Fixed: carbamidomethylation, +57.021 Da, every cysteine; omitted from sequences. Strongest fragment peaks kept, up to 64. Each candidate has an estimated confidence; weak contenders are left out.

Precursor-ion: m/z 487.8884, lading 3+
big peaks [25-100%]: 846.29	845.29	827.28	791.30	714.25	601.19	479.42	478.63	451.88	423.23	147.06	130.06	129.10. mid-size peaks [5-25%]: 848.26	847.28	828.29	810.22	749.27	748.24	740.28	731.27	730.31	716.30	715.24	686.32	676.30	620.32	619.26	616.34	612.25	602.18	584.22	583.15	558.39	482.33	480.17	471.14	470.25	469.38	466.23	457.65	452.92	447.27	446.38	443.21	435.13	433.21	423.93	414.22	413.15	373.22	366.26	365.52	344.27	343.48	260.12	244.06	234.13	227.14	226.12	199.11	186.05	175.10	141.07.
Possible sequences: unidentified
Precursor neutral mass: 1460.643 Da

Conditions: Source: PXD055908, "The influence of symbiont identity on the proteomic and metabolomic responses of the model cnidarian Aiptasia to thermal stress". Sample: Exaiptasia diaphana. The digesting enzyme was trypsin. The instrument was Orbitrap Fusion Lumos, and the fragmentation method was HCD. MS2 resolution: low (0.5 m/z tolerance).